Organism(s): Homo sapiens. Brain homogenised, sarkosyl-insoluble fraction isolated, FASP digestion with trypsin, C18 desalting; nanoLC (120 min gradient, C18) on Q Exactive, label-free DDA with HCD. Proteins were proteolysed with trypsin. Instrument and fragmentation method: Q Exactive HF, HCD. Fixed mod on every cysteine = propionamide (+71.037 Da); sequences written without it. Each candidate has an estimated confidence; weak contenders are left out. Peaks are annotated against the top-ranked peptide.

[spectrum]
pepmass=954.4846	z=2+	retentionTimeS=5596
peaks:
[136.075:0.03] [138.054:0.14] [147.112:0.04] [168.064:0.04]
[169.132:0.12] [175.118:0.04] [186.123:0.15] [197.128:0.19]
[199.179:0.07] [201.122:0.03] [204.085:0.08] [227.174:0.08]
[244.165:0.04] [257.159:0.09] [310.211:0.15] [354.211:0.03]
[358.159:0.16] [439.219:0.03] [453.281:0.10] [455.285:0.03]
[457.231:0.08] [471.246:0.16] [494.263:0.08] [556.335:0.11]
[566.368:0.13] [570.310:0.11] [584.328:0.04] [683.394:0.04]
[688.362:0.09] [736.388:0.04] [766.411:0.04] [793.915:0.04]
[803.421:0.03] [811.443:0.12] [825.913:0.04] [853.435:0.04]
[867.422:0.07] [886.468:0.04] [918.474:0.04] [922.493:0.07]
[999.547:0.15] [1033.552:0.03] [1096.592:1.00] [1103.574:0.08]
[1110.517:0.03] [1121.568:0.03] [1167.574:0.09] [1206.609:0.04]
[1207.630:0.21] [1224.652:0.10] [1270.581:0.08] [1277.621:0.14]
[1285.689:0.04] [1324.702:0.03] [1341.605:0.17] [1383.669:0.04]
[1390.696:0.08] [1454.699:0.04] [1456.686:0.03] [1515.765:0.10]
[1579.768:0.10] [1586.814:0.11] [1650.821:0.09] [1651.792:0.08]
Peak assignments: 1341.61: y11 | 1277.62: y11-64 | 566.37: b6 | 811.44: b8 | 1586.81: y14-64 | 453.28: b5 | 1650.82: y14 | 257.16: b3 | 1167.57: y10 | 494.26: y4 | 1390.70: y12-64 | 1103.57: y10-64 | 867.42: y7 | 918.47: y16^2 | 147.11: y1 | 1454.70: y12 | 886.47: y16-64^2 | 793.92: y14-64^2 | 825.91: y14^2 | 736.39: y6 | 354.21: b4
Proposed sequence: AGKPVICATQMLESM[Oxidation]IK with an M+1 precursor
Conf.: 0.90
Modified residues: oxidation on M15 | Molecular formula: C81H143N21O25S3 | Theoretical neutral mass: 1905.9726 Da | Intensity explained: 28% | Bonds covered: 11 of 16 | From protein: Pyruvate kinase PKM (PKM, P14618) | Location: 320-336 | Organism: Homo sapiens | Precursor neutral mass: 1906.955 Da (M+1 peak) | Stretches of unproven order: G2-K3, T9-Q10, L12-E13, S14-I16